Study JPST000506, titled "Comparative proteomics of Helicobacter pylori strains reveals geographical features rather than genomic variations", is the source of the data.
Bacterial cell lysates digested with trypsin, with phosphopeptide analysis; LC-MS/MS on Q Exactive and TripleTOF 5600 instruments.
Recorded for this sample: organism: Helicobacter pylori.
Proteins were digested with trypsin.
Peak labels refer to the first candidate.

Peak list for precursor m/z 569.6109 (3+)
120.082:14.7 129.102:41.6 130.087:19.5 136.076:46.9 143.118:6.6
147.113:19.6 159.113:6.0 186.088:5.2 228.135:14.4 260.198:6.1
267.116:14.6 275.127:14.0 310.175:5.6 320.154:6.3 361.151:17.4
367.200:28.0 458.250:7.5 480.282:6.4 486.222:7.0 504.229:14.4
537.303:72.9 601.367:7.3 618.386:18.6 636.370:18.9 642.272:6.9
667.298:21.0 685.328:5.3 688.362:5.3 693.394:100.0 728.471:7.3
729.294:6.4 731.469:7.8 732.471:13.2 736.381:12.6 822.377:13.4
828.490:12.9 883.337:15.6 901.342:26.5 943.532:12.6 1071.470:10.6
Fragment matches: 129.10: y(1)-H2O, 130.09: y(1)-NH3, 136.08: imm Y, 147.11: y(1), 228.14: internal-GLG, 310.18: y(2), 367.20: y(3), 480.28: y(4), 537.30: y(5), 636.37: y(6), 642.27: b(6), 693.39: y(7), 729.29: b(7), 883.34: b(9)-H2O, 901.34: b(9), 1071.47: b(11)
Hits:
* STQHGMSN(deam)GLGVGIGYK - 0.50
* STQHGMSN(deam)GLGVGLGYK - 0.50
Mass alone cannot separate the I and L versions.
Neutral mass: 1705.811 Da